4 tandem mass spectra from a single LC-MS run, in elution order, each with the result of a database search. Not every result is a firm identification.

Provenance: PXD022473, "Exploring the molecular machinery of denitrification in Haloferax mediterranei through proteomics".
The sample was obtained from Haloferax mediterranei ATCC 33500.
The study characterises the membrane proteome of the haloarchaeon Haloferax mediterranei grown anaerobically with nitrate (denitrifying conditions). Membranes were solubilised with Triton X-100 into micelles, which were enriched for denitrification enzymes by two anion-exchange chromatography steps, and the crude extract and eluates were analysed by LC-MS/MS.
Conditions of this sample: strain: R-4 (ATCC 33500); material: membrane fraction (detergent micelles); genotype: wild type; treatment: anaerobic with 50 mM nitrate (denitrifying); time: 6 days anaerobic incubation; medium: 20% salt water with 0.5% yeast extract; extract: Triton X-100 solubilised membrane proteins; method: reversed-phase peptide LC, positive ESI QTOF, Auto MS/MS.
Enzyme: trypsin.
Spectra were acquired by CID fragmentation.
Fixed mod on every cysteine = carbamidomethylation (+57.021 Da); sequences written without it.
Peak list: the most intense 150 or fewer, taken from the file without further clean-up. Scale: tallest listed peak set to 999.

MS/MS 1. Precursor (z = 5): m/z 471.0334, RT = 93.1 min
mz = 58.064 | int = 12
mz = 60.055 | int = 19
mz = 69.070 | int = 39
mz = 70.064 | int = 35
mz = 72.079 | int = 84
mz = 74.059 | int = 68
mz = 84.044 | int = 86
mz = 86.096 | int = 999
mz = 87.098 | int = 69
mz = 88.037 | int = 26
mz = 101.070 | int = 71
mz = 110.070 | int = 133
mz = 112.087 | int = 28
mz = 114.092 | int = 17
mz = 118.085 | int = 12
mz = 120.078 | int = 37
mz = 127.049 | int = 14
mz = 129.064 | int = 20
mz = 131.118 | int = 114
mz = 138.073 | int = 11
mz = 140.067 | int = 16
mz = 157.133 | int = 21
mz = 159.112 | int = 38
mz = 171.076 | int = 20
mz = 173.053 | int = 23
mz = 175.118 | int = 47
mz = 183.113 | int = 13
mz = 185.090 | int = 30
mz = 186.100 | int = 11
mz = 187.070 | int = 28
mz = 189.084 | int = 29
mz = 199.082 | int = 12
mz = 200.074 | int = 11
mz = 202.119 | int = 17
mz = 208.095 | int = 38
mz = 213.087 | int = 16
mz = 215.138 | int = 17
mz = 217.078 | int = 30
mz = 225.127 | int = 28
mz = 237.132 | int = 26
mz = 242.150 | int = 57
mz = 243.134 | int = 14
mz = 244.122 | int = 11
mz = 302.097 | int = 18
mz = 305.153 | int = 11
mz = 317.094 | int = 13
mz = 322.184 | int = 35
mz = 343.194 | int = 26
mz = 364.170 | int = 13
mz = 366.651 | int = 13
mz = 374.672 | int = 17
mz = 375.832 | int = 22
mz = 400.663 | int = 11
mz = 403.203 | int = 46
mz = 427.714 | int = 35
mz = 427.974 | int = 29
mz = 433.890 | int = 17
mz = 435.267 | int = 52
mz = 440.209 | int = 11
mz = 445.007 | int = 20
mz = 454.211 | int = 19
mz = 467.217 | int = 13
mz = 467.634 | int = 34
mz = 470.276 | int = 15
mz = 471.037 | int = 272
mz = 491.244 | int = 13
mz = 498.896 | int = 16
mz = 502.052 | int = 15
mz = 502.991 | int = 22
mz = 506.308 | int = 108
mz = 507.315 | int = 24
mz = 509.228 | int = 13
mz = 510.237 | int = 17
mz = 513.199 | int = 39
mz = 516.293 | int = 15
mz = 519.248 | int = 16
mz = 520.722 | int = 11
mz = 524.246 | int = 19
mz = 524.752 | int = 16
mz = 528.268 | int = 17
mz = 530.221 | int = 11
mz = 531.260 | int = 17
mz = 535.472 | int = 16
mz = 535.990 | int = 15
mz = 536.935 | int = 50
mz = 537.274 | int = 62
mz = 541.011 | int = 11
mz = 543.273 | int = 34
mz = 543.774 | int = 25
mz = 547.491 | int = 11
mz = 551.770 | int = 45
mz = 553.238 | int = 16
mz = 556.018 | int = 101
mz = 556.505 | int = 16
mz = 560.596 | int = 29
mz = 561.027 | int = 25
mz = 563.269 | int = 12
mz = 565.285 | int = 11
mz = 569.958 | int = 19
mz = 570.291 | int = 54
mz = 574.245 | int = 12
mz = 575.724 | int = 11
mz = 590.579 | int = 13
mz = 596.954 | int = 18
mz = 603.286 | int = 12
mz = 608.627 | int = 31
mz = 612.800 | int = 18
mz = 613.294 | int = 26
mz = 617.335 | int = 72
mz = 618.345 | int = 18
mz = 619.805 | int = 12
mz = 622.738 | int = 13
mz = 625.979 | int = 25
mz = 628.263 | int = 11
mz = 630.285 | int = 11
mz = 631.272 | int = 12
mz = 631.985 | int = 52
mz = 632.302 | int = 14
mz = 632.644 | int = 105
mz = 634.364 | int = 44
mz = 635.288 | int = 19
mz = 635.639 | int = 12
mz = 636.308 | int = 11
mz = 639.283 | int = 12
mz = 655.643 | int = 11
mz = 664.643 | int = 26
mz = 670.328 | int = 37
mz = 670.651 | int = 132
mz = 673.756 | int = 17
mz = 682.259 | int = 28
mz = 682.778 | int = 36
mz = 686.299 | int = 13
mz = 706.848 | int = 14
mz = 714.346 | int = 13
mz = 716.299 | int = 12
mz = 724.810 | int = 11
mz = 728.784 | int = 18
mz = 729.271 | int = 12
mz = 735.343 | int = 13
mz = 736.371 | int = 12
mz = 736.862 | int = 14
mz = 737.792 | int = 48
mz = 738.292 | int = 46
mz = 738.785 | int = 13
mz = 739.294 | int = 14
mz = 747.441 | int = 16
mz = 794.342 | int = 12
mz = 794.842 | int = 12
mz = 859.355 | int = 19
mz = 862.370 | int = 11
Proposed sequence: IQTDADVHGDTISVNLQALFR, carrying a calcium ion in place of two protons (+37.947 Da) at an undetermined site
P(correct): 0.90
Alternatives: nothing close
Protein match: Uncharacterized protein (HFX_5226, I3R9Z8) | Protein positions: 58-78 | Taxon: Haloferax mediterranei | Neutral mass: 2350.131 Da
Fragment ions: Imm-V at 72.079; Imm-T at 74.059; Imm-Q-NH3 at 84.044; Imm-L/I at 86.096; Imm-L/I isotope at 87.098; Imm-Q at 101.070; Imm-H at 110.070; Imm-R-NH3 at 112.087; Imm-F at 120.078; y1 at 175.118; DA internal at 187.070; TI internal at 215.138; b2-NH3 at 225.127; VH internal at 237.132; b2 at 242.150; DAD internal at 302.097; y2 at 322.184; b3 at 343.194; y3 at 435.267; b4-H2O at 440.209; prec-NH3^5 at 467.634; y4 at 506.308; y4 isotope at 507.315; y14+++ at 536.935; y14+++ isotope at 537.274; y15+++ at 569.958; y5-NH3 at 617.335; y17+++ at 631.985; y5 at 634.364; y18+++ at 670.328; y13++ at 736.371; y6 at 747.441; b15-NH3++ at 794.342; b15-NH3++ isotope at 794.842

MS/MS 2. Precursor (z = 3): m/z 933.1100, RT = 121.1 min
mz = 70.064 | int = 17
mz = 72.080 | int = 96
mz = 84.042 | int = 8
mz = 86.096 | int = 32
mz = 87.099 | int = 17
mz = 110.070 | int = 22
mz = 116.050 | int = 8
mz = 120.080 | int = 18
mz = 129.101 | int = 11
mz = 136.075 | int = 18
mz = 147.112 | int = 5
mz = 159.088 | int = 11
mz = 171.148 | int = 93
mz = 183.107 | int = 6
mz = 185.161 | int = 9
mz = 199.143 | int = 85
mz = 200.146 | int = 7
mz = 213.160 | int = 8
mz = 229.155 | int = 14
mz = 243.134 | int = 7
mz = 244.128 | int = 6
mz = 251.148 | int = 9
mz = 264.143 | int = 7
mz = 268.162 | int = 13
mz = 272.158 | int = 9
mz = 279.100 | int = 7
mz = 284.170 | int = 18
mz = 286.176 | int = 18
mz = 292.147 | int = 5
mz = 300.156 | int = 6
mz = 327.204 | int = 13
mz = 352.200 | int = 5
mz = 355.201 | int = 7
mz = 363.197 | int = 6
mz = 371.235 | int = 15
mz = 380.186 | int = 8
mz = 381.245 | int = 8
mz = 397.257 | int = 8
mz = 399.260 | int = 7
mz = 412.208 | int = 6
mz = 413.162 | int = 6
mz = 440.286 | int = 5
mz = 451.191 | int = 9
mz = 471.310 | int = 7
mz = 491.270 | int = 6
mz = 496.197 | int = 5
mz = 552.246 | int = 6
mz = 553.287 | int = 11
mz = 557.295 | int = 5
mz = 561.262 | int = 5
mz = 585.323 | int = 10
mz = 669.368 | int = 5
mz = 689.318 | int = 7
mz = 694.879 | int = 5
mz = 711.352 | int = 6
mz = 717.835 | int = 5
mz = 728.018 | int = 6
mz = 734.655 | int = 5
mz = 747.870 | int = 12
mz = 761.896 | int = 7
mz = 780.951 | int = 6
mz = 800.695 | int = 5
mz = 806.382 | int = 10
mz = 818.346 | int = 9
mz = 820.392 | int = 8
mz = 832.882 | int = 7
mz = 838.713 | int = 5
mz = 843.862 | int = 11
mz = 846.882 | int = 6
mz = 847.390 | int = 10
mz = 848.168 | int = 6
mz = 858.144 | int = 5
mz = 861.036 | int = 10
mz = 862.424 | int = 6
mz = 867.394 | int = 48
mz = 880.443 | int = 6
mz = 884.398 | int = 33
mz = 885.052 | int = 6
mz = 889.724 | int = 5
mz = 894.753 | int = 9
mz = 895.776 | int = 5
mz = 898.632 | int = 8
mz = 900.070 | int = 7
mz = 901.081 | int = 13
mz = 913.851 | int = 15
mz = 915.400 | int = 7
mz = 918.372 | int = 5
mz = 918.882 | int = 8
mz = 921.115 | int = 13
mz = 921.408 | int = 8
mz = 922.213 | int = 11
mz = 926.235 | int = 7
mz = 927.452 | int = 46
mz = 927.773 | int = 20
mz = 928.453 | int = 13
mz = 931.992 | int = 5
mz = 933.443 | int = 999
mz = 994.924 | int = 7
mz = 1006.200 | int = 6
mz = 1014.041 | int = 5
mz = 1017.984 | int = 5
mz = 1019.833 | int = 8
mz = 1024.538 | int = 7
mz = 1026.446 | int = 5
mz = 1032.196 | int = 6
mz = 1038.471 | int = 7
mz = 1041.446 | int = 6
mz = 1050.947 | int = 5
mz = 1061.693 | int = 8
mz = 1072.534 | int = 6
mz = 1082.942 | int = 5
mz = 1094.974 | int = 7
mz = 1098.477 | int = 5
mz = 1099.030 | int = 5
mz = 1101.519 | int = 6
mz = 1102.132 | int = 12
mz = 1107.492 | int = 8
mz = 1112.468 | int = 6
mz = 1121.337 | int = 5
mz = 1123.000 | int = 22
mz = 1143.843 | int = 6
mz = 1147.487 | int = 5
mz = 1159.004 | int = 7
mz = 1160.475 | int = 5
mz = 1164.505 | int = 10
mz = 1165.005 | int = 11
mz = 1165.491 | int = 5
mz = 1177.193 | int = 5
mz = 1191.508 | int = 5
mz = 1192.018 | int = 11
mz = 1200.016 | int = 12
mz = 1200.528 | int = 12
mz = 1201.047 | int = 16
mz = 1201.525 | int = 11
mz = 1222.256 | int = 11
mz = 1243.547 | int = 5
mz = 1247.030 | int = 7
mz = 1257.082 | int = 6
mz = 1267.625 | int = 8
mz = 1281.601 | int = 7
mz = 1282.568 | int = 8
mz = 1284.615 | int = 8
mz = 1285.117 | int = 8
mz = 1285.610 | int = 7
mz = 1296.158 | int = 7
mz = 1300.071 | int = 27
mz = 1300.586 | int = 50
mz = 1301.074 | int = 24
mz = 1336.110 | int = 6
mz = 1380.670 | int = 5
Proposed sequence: VVSLADIFEHVEGEEFGDFIELHK, carrying a calcium ion in place of two protons (+37.947 Da) at an undetermined site
P(correct): 0.40
Alternatives: nothing close
Neutral mass: 2796.308 Da
Fragment ions: Imm-V at 72.080; Imm-L/I at 86.096; Imm-H at 110.070; Imm-F at 120.080; y1-H2O at 129.101; y1 at 147.112; a2 at 171.148; b2 at 199.143; b2 isotope at 200.146; b3-H2O at 268.162; SLA internal at 272.158; y2 at 284.170; b3 at 286.176; LAD internal at 300.156; b4-H2O at 381.245; y3 at 397.257; b4 at 399.260; y9++ at 553.287; b6 at 585.323; b12++ at 689.318; b13++ at 717.835; y14++ at 843.862; b15++ at 846.882; b15++ isotope at 847.390; y17-H2O++ at 1041.446; y18-NH3++ at 1098.477; y19++ at 1164.505; y19++ isotope at 1165.005; y20-NH3++ at 1191.508; b21-H2O++ at 1192.018; y20++ at 1200.016; b21++ at 1201.047; y22++ at 1300.071

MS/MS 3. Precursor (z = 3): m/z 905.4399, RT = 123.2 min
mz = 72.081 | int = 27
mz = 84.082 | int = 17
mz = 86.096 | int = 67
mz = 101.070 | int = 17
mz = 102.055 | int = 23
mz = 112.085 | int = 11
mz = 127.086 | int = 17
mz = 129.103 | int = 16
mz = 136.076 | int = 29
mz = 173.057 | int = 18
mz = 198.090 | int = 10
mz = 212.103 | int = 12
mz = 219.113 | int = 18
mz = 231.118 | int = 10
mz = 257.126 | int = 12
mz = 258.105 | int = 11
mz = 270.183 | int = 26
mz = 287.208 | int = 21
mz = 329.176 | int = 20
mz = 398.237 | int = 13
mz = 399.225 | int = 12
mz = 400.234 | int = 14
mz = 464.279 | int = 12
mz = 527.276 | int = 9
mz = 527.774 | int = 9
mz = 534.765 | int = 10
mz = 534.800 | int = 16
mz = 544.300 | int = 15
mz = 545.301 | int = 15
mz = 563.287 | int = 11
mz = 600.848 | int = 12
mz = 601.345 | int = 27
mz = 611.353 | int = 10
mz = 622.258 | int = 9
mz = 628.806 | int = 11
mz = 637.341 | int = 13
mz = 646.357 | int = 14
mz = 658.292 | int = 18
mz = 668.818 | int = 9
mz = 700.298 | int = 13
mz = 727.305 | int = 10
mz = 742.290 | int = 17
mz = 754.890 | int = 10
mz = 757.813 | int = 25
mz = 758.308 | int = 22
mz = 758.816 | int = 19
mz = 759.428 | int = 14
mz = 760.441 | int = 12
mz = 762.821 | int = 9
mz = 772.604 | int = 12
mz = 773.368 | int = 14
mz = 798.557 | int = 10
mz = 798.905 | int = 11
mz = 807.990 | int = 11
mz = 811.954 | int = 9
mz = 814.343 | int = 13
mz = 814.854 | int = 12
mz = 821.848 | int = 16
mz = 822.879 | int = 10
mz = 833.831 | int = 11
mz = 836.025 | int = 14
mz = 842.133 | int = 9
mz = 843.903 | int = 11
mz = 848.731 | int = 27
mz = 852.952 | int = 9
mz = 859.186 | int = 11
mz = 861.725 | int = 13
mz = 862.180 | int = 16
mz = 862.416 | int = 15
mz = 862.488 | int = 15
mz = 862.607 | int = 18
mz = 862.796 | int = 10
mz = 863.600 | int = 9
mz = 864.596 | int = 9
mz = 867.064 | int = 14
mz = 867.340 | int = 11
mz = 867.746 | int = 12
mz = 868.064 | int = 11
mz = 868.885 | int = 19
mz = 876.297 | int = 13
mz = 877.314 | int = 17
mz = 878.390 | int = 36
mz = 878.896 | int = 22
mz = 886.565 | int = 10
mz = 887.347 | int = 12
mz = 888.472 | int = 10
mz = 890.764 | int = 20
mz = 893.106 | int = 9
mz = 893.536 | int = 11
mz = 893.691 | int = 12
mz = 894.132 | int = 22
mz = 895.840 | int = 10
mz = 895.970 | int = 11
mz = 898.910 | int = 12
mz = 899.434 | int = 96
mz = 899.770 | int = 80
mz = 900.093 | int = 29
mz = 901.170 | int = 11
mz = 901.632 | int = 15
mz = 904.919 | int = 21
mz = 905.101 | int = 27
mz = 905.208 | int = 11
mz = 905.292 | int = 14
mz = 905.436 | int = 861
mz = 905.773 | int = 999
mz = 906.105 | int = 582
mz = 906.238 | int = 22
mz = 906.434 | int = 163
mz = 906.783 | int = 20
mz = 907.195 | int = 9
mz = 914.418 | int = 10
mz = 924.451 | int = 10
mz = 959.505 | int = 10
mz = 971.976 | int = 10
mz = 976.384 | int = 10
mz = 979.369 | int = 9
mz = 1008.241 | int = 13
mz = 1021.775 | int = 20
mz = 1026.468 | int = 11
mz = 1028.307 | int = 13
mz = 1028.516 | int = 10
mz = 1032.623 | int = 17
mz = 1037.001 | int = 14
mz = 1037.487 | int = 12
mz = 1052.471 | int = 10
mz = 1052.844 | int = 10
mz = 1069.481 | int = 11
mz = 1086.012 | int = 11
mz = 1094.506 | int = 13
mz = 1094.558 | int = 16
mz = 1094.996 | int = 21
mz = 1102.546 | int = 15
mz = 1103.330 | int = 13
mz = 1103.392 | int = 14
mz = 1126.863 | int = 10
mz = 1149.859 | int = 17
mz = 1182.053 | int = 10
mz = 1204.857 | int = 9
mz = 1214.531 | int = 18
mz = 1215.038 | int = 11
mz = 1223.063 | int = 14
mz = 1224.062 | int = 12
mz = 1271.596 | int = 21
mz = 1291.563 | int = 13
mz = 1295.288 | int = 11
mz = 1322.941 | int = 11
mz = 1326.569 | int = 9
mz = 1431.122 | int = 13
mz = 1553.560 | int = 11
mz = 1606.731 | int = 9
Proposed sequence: IGVQEDWGAYIEDLKAEITEQLR with a calcium ion in place of two protons (+37.947 Da) (unlocalised)
P(correct): 0.40
Alternatives: nothing close
Neutral mass: 2713.298 Da
Fragment ions: Imm-V at 72.081; Imm-L/I at 86.096; Imm-Q at 101.070; Imm-E at 102.055; Imm-R-NH3 at 112.085; Imm-Y at 136.076; b3 at 270.183; b4 at 398.237; b5 at 527.276; y9++ at 544.300; y4 at 545.301; y10++ at 600.848; y5 at 646.357; y6 at 759.428; y21+++ at 848.731; b15++ at 878.390; b15++ isotope at 878.896; y7 at 888.472; prec-H2O+++ at 899.434; prec-H2O+++ isotope at 899.770; prec+++ at 905.436; prec+++ isotope at 905.773; prec+++ 2nd isotope at 906.105; prec+++ 3rd isotope at 906.434; y8 at 959.505; b18-NH3++ at 1026.468; y17++ at 1037.001; y18-NH3++ at 1086.012; y18++ at 1094.506; y20-NH3++ at 1214.531; y20-NH3++ isotope at 1215.038; y20++ at 1223.063

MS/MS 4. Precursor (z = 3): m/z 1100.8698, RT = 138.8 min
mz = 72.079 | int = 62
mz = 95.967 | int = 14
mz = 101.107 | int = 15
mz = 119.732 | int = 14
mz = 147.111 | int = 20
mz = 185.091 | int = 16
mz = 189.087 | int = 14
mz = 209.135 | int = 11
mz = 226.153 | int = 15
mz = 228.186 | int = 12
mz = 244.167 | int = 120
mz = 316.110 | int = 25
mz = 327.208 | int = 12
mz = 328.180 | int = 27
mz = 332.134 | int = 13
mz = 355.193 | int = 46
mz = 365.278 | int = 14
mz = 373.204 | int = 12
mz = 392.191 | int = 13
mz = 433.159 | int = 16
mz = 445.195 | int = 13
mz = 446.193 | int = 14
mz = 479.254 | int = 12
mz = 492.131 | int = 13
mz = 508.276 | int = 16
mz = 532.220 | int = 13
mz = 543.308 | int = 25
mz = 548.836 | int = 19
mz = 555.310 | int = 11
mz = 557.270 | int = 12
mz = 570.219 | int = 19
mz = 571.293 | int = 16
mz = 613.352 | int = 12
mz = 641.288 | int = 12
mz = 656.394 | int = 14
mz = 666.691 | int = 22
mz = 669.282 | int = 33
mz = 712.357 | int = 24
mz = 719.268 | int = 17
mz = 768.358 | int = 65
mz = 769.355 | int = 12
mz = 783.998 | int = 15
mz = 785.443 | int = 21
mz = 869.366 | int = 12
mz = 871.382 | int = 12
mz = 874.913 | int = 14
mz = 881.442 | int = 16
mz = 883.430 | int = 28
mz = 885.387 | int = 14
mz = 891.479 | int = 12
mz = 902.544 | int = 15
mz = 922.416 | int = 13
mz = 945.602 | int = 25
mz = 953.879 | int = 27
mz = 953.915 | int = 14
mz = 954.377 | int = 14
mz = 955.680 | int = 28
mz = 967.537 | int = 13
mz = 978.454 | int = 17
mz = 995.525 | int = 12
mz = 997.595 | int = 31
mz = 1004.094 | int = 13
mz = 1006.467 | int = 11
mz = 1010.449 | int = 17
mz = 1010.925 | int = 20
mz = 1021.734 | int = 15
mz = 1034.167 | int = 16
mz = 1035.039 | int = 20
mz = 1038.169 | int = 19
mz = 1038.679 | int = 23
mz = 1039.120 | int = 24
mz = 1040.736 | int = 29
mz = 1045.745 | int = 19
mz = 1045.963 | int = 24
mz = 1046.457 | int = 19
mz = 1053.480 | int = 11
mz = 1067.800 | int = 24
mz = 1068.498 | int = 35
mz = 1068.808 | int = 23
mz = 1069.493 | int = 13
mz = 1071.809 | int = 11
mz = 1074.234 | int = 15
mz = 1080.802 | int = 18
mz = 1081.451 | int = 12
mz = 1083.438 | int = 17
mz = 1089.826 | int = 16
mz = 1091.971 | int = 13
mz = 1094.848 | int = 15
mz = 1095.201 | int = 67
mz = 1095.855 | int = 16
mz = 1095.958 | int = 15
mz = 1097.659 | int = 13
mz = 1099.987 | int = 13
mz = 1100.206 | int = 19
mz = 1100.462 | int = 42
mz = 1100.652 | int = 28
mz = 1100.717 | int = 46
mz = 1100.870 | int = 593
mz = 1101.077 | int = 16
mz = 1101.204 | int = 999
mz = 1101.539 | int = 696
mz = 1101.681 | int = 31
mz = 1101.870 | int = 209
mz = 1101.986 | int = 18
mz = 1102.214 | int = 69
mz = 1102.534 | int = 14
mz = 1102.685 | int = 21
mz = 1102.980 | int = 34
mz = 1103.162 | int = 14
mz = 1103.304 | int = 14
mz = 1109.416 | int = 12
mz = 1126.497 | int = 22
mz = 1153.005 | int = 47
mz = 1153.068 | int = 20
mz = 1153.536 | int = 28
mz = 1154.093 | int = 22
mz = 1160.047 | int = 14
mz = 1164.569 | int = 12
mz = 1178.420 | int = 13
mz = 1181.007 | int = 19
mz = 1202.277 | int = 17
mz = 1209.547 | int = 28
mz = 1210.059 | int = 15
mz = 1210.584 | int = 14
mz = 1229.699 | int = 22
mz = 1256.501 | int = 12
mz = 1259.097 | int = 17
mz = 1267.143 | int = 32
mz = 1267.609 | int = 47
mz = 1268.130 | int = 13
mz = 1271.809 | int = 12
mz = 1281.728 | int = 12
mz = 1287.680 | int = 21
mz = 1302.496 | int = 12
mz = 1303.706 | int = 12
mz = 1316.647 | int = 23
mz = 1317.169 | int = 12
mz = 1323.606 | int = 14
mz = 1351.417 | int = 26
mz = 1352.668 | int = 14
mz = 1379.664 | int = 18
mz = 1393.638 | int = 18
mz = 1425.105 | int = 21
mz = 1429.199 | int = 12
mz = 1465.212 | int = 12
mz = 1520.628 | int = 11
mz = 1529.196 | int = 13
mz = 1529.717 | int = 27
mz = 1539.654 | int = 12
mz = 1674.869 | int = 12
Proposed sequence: VTEDSHVLDEGEEVSEELANVLVELGIEPK, carrying a sodium ion in place of a proton (+21.982 Da) at an undetermined site
P(correct): 0.90
Alternatives: nothing close
Protein match: Large ribosomal subunit protein uL10 (rplJ, I3R884) | Protein positions: 158-187 | Taxon: Haloferax mediterranei | Neutral mass: 3299.588 Da
Fragment ions: Imm-V at 72.079; Imm-K at 101.107; y1 at 147.111; y2 at 244.167; y3-H2O at 355.193; y3 at 373.204; TEDS internal at 433.159; b4 at 445.195; b5 at 532.220; y5 at 543.308; y10++ at 548.836; a6 at 641.288; y6 at 656.394; b6 at 669.282; b7 at 768.358; b7 isotope at 769.355; y7 at 785.443; b8 at 881.442; b17++ at 953.879; b17++ isotope at 954.377; b9-H2O at 978.454; y18++ at 995.525; y9 at 997.595; b18++ at 1010.449; y28+++ at 1034.167; b19++ at 1045.963; b19++ isotope at 1046.457; prec-H2O+++ at 1094.848; prec-NH3+++ at 1095.201; prec+++ at 1100.870; prec+++ isotope at 1101.204; prec+++ 2nd isotope at 1101.539; prec+++ 3rd isotope at 1101.870; b20++ at 1102.980; y21++ at 1153.068; y22++ at 1210.584; y23++ at 1267.143; y12 at 1281.728; y24++ at 1316.647; b25++ at 1379.664; b28++ at 1529.196; b14 at 1539.654; y15 at 1674.869